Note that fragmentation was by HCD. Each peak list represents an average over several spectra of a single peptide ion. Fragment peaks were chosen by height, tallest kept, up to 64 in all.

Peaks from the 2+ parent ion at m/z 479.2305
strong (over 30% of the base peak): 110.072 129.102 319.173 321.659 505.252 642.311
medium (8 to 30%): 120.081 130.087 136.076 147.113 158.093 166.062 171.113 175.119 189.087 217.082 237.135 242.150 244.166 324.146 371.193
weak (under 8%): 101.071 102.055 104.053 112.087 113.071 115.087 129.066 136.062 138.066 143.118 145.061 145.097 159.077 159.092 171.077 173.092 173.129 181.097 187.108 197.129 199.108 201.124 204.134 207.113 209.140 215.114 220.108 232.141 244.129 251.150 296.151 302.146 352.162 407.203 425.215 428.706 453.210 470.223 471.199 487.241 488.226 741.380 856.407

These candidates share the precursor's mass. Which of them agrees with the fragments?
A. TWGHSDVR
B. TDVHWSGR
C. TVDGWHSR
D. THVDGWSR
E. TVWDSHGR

B

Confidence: 99%
Peak identities:
| m/z | ion |
|---|---|
| 110.072 | H immonium |
| 112.087 | R-NH3 immonium |
| 145.061 | int. SG |
| 158.093 | y1-NH3 |
| 159.092 | W immonium |
| 175.119 | y1 |
| 189.087 | a2 |
| 209.140 | int. VH-CO |
| 215.114 | y2-NH3 |
| 217.082 | b2 |
| 232.141 | y2 |
| 237.135 | int. VH |
| 296.151 | int. HW-CO |
| 302.146 | y3-NH3 |
| 319.173 | y3 |
| 321.659 | y5++ |
| 324.146 | int. HW |
| 352.162 | int. DVH |
| 371.193 | y6++ |
| 425.215 | a4 |
| 428.706 | y7++ |
| 453.210 | b4 |
| 470.223 | precursor-H2O++ |
| 487.241 | y4-H2O |
| 488.226 | y4-NH3 |
| 505.252 | y4 |
| 642.311 | y5 |
| 741.380 | y6 |
| 856.407 | y7 |